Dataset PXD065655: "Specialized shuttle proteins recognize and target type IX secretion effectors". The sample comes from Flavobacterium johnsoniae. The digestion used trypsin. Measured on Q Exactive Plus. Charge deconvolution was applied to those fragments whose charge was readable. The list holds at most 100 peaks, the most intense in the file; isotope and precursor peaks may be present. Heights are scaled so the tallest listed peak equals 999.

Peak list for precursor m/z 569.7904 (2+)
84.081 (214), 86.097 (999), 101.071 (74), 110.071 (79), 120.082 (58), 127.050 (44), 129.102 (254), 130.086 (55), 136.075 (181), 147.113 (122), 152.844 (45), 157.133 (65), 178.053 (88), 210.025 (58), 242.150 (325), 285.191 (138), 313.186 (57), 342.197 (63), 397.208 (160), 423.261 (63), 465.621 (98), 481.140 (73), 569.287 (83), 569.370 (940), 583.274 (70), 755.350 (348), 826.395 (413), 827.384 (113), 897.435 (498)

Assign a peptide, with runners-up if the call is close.
AGLAATAE[Carbamidomethyl]SYK
Probability correct: 90%
Other possibilities: none found

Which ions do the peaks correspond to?
86.10 [immonium L/I], 897.44 [y8], 826.40 [y7], 755.35 [y6], 242.15 [b3], 129.10 [y1-18], 84.08 [immonium K-17], 136.08 [immonium Y], 397.21 [y3], 285.19 [a4], 147.11 [y1], 101.07 [a2], 583.27 [y4], 313.19 [b4], 130.09 [y1-17]

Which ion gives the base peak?
m/z 86.097 is assigned as immonium L/I, that is, the immonium ion of leucine or isoleucine.

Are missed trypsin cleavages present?
No, none.

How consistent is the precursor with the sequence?
With a calculated m/z of 569.7906, the error comes to -0.3 ppm.

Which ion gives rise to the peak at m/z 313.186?
m/z 313.186 represents b4, namely the first 4 residues (AGLA), charge 1+.